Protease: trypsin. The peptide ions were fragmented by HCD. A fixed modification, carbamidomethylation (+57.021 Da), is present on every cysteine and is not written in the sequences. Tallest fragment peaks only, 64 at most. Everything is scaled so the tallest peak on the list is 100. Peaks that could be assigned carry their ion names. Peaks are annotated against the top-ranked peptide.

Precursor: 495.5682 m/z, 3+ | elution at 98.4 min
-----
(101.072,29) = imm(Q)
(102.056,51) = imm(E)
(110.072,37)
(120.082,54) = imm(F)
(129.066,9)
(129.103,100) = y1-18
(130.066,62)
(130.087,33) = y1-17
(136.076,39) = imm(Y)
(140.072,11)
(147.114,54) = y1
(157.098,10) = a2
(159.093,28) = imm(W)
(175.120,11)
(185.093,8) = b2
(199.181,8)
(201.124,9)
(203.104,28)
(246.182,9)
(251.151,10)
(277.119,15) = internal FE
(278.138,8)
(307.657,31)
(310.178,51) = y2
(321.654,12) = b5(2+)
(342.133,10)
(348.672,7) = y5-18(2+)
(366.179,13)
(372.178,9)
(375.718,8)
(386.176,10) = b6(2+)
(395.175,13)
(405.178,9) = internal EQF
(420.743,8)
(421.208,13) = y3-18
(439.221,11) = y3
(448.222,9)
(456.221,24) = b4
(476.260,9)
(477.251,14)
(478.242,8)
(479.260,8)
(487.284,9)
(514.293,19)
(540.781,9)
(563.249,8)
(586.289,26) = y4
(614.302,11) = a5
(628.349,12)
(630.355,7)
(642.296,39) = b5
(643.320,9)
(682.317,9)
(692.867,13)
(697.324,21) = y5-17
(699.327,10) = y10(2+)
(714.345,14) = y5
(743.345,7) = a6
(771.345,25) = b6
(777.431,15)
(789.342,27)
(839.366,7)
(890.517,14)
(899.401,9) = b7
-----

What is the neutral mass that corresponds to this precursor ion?
1483.683 Da, found by subtracting 1.00728 from the m/z and multiplying the difference by 3.

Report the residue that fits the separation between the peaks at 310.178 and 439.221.
A difference of 129.043 is observed; it matches glutamate (E), residue mass 129.043.

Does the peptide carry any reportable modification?
Negative.

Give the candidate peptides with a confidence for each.
SPRDWEQFEYK
Confidence: confident

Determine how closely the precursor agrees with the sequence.
Expected m/z 495.5650; deviation +6.4 ppm.